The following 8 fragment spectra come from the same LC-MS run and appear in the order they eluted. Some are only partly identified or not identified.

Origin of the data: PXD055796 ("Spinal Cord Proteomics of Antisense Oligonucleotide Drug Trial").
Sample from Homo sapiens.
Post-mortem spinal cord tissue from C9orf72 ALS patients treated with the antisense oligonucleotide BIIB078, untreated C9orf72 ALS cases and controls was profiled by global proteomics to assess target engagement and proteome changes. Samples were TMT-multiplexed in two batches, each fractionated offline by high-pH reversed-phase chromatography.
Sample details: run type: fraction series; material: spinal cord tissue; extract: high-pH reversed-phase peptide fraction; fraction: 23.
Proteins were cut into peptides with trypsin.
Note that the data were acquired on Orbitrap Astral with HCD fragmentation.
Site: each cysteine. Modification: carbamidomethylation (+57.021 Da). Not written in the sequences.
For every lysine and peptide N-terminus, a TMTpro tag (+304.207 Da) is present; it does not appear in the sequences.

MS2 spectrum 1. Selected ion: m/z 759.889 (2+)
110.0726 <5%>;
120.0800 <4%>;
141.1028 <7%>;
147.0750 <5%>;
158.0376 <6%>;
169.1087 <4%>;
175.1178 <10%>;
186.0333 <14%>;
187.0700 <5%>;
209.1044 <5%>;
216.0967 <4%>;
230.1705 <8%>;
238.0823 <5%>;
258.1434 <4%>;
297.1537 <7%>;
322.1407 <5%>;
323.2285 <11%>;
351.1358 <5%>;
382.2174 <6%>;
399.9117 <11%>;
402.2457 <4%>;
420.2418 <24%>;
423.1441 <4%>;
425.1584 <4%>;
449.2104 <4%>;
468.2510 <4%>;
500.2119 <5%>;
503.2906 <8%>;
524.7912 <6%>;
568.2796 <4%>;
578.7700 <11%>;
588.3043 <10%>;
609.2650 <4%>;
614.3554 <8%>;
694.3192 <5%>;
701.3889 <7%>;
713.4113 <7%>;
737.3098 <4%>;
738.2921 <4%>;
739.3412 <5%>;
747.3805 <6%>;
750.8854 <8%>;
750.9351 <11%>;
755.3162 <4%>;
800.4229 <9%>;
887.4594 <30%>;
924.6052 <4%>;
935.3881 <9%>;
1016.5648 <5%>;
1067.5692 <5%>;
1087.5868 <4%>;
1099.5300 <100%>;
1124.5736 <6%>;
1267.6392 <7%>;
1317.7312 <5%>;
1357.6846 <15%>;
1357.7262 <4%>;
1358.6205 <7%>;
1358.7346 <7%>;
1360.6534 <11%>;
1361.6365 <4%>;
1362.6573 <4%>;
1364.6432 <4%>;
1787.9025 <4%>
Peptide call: DPDSPAEASGLR (prob. 75%); or anything else (prob. 25%)
Fragment ions: 175.1178 [y1]; 216.0967 [int(ASG)]; 258.1434 [int(SGL)]; 420.2418 [b1]; 503.2906 [y5]; 750.8854 [prec-H2O(2+)]; 800.4229 [y8]; 887.4594 [y9]; 1099.5300 [y11]

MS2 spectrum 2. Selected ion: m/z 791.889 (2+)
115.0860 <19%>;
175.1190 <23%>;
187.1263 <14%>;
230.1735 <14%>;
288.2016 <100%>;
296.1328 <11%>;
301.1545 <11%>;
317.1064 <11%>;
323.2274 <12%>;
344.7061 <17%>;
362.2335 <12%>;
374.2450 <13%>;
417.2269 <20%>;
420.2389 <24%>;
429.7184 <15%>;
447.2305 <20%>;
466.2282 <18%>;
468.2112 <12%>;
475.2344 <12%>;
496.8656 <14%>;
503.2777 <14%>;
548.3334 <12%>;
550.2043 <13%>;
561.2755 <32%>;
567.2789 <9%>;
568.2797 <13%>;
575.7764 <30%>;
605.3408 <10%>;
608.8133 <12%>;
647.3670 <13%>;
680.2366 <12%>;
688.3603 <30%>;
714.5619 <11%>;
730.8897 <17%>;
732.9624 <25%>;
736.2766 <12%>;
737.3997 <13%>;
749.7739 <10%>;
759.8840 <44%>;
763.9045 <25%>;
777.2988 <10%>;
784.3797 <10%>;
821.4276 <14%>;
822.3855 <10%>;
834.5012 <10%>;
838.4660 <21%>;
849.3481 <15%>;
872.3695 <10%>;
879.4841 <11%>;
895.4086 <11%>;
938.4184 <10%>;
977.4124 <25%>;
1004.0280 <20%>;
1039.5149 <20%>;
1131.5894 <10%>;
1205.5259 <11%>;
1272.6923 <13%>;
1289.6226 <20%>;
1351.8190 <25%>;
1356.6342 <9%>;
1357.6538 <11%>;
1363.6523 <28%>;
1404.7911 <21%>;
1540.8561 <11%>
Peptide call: DM[Oxidation]VNDGVEDLR (prob. 99%)
Mods: oxidation on M2; Protein: Glutathione S-transferase P (GSTP1, P09211)
Fragment ions: 175.1190 [y1]; 288.2016 [y2]; 420.2389 [b1]; 503.2777 [b2-CH4SO]; 567.2789 [b2]; 688.3603 [y6]; 759.8840 [prec-CH4SO(2+)]; 895.4086 [b5]

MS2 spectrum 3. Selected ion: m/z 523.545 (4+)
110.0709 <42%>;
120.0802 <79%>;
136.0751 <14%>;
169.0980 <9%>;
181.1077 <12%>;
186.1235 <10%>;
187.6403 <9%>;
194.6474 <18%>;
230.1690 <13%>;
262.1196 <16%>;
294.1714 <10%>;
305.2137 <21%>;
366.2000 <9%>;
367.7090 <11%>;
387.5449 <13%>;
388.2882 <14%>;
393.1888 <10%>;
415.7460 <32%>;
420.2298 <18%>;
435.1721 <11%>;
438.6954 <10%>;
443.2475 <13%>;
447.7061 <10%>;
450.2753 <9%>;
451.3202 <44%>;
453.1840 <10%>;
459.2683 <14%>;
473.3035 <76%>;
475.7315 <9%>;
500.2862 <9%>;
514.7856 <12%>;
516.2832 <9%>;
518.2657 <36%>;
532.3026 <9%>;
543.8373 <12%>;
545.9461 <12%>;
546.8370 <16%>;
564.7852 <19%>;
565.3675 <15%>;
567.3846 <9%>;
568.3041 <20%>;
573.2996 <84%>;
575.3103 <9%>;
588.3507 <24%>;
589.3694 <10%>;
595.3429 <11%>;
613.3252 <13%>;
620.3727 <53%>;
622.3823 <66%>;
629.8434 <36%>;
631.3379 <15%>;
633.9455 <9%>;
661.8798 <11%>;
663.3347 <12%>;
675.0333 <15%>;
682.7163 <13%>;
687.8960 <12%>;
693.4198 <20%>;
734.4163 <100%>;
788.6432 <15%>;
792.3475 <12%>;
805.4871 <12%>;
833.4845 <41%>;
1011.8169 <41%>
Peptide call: PAFNVINGGSHAGNK (prob. 99%)
Mods: only the fixed ones
Fragment ions: 110.0709 [imm(H)]; 120.0802 [imm(F)]; 262.1196 [int(FN)]; 305.2137 [cleaved tag]; 415.7460 [y5(2+)]; 420.2298 [y10(3+)]; 451.3202 [y1]; 459.2683 [y6(2+)]; 473.3035 [b2]; 516.2832 [y8(2+)]; 564.7852 [y9-NH3(2+)]; 565.3675 [y2]; 573.2996 [y9(2+)]; 620.3727 [b3]; 622.3823 [y3]; 629.8434 [y10(2+)]; 693.4198 [y4]; 734.4163 [b4]; 805.4871 [a5]; 833.4845 [b5]

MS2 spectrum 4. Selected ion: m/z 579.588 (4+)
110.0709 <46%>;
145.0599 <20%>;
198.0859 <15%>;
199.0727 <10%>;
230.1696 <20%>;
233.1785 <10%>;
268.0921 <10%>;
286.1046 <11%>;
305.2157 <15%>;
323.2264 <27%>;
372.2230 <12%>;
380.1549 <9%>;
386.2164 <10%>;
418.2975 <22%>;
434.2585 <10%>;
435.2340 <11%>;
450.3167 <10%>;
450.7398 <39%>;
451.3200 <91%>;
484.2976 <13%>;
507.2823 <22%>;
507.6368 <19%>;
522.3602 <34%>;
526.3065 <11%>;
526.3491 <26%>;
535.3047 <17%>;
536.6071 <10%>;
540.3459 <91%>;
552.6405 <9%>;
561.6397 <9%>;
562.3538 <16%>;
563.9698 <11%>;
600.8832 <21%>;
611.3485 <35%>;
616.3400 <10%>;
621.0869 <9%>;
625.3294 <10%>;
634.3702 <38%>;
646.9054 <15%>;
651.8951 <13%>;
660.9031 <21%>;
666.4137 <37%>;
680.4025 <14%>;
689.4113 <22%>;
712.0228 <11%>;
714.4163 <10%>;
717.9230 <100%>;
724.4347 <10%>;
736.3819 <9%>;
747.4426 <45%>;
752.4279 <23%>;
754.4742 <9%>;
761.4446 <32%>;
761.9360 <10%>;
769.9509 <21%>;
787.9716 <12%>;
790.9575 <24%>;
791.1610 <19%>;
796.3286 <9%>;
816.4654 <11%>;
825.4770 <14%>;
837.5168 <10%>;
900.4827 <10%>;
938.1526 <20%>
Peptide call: LPSR[Methyl]PPLPGSGGSQSGAK (prob. 80%); or anything else (prob. 20%)
Fragment ions: 145.0599 [int(GS)]; 305.2157 [cleaved tag]; 418.2975 [b1]; 451.3200 [y1]; 522.3602 [y2]; 540.3459 [b7(2+)]; 562.3538 [y3-NH3]; 651.8951 [b10-H2O(2+)]; 660.9031 [b10(2+)]; 666.4137 [y4]; 680.4025 [b11-H2O(2+)]; 689.4113 [b11(2+)]; 717.9230 [b12(2+)]; 752.4279 [b13-H2O(2+)]; 761.4446 [b13(2+)]; 816.4654 [b14-H2O(2+)]; 825.4770 [b14(2+)]

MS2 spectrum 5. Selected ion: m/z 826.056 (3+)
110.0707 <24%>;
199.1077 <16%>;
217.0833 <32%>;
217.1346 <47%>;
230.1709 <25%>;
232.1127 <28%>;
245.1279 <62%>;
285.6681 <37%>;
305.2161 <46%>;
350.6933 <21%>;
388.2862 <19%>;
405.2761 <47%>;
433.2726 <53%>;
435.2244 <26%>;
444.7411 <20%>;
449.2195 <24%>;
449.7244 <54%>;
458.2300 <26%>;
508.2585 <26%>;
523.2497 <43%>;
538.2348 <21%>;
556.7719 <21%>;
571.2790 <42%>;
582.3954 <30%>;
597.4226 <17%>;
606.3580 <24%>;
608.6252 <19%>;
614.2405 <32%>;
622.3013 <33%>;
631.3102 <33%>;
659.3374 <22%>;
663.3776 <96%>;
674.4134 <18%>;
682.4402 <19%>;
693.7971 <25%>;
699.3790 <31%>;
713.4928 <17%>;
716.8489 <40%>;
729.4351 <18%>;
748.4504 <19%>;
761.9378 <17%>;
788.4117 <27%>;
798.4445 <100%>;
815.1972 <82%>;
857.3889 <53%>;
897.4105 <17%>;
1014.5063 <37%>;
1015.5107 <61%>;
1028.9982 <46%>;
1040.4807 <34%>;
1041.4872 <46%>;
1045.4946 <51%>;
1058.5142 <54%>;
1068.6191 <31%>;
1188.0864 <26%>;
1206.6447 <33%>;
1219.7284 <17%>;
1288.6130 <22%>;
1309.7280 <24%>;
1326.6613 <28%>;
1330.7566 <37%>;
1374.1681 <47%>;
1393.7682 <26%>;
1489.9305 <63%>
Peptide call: no confident match

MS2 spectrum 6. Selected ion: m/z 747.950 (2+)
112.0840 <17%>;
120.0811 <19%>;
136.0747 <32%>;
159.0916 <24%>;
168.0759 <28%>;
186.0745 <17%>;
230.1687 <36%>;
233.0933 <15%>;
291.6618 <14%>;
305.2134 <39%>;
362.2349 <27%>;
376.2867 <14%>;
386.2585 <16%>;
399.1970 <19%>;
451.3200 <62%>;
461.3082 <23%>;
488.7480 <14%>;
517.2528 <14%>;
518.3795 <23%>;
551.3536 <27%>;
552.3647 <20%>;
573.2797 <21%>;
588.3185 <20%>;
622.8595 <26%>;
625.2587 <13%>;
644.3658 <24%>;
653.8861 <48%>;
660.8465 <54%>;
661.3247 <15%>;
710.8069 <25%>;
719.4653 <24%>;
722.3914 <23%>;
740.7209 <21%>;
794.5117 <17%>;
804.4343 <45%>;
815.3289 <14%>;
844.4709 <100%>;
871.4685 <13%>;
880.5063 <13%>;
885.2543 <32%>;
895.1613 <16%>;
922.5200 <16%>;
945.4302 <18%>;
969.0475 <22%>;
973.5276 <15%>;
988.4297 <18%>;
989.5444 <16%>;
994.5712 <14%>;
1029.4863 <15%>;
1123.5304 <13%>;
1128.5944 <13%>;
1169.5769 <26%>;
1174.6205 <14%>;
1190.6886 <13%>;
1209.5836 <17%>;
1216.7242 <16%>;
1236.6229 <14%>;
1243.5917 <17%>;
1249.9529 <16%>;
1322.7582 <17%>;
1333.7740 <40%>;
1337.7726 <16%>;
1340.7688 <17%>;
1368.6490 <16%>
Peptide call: GGPAGLWTK (prob. 50%); or anything else (prob. 50%)
Fragment ions: 159.0916 [imm(W)]; 305.2134 [cleaved tag]; 362.2349 [b1]; 451.3200 [y1]; 552.3647 [y2]; 644.3658 [b5]

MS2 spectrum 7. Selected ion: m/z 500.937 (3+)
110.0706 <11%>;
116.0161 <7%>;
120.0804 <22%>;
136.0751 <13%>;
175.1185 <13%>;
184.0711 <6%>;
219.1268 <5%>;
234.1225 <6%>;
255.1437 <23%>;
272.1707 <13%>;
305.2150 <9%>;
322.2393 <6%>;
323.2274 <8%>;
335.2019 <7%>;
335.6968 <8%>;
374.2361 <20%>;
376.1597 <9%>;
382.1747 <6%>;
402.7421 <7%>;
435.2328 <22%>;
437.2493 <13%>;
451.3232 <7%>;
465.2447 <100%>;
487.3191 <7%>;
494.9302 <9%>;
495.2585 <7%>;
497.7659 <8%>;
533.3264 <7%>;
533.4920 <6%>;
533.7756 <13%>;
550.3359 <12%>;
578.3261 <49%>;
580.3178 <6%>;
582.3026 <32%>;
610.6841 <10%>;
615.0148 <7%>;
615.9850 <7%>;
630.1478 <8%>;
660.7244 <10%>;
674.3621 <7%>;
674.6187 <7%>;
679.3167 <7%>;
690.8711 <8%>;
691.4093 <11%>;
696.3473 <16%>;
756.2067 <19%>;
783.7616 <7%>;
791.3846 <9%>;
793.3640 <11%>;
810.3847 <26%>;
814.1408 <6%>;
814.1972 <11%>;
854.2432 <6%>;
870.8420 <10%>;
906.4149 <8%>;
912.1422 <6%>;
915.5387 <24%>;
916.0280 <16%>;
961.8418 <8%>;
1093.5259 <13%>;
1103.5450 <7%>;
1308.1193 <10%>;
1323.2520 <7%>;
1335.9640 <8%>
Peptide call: CLLNNFYPR (prob. 99%)
Mods: only the fixed ones
Fragment ions: 120.0804 [imm(F)]; 136.0751 [imm(Y)]; 175.1185 [y1]; 255.1437 [y2-NH3]; 272.1707 [y2]; 305.2150 [cleaved tag]; 376.1597 [int(NNF)]; 435.2328 [y3]; 437.2493 [a1]; 465.2447 [b1]; 494.9302 [prec-H2O(3+)]; 495.2585 [prec-NH3(3+)]; 550.3359 [a2]; 578.3261 [b2]; 582.3026 [y4]; 679.3167 [y5-NH3]; 691.4093 [b3]; 696.3473 [y5]; 793.3640 [y6-NH3]; 810.3847 [y6]

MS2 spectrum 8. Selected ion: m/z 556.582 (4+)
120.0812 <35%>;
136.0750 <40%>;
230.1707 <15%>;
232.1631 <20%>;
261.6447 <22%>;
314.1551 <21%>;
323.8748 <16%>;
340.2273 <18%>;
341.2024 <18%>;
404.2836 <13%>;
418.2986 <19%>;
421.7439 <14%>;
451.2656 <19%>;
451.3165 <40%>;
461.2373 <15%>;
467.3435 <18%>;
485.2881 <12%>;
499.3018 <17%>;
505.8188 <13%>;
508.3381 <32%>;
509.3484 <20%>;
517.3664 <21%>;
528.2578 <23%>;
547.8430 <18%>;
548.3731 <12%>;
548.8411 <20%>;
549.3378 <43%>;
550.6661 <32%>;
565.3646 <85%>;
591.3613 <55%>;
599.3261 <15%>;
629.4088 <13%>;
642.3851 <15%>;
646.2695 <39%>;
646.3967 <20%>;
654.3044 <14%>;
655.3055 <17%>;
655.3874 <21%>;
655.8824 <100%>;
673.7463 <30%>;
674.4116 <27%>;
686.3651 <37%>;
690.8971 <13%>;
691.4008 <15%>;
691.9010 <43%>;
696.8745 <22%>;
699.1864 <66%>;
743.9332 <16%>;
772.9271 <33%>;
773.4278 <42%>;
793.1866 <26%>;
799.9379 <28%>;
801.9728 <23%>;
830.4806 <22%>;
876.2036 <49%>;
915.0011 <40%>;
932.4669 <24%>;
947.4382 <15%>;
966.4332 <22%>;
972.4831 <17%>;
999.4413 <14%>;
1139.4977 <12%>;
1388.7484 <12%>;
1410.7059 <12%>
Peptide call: MKEIAEAYLGGK via the M+1 peak (prob. 99%)
Mods: only the fixed ones; Protein: Heat shock-related 70 kDa protein 2 (HSPA2, P54652)
Fragment ions: 136.0750 [imm(Y)]; 451.3165 [y1]; 499.3018 [b3(2+)]; 508.3381 [y2]; 565.3646 [y3]; 591.3613 [b5(2+)]; 655.8824 [b6(2+)]; 691.4008 [b7(2+)]; 691.9010 [b7(2+)+i]; 772.9271 [b8(2+)]; 773.4278 [b8(2+)+i]